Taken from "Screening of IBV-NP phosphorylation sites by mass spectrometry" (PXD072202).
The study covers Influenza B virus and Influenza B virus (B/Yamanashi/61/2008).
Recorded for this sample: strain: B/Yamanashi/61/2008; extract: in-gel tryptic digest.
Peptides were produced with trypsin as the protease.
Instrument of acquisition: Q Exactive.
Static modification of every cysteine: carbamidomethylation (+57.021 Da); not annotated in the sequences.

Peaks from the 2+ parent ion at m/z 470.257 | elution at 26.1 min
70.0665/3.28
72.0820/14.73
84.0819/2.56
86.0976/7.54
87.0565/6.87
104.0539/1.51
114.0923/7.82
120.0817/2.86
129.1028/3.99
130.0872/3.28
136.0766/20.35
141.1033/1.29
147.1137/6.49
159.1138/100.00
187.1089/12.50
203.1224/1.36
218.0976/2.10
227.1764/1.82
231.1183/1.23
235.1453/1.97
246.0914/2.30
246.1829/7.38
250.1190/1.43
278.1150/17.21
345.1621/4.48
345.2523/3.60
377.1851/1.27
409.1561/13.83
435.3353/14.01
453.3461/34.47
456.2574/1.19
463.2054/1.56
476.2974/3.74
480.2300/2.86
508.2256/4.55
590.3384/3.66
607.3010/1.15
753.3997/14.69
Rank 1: SVYNMVVK
Conf.: 99%
Alternatives: -
Formula: C42H70N10O12S; Theoretical neutral mass: 938.4895 Da; Bonds covered: 6 of 7; Species: Influenza B
Fragment annotation: y(1) at 147.1137; y(2) at 246.1829; y(3) at 345.2523; y(4) at 476.2974; y(5) at 590.3384; y(6) at 753.3997; b(2) at 187.1089; y(1)-H2O at 129.1028; y(1)-NH3 at 130.0872; a(2) at 159.1138; MV-CO internal at 203.1224; NM-CO internal at 218.0976; MV internal at 231.1183; NM internal at 246.0914; YN-CO internal at 250.1190; YN internal at 278.1150; NMV internal at 345.1621; VYN internal at 377.1851; YNM internal at 409.1561; VYNM internal at 508.2256; immonium V at 72.0820; immonium K-NH3 at 84.0819; immonium N at 87.0565; immonium M at 104.0539; immonium Y at 136.0766